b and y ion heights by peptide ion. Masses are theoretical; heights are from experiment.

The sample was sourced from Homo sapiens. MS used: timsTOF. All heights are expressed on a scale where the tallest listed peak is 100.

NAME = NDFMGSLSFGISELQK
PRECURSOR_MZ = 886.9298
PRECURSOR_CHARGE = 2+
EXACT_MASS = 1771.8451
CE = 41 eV
230.077, 10 "b2";
275.171, 12 "y2";
377.146, 100 "b3";
388.255, 12 "y3";
508.186, 30 "b4";
517.298, 10 "y4";
565.208, 14 "b5";
604.330, 71 "y5";
652.240, 12 "b6";
717.414, 11 "y6";
765.324, 10 "b7";
774.436, 31 "y7";
852.356, 12 "b8";
921.504, 26 "y8";
999.424, 11 "b9";
1008.536, 26 "y9";
1056.446, 14 "b10";
1121.620, 13 "y10";
1169.530, 7 "b11";
1208.652, 3 "y11";
1265.674, 26 "y12";
1385.604, 5 "b13";
1396.714, 4 "y13";
1543.782, 10 "y14";
1626.747, 4 "b15"
$$$$

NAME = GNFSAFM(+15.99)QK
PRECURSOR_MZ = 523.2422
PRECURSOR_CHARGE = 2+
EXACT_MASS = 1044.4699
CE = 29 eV
275.171, 22 "y2";
406.172, 26 "b4";
422.207, 67 "y3";
477.209, 38 "b5";
640.312, 100 "y5";
727.344, 72 "y6";
874.413, 27 "y7"
$$$$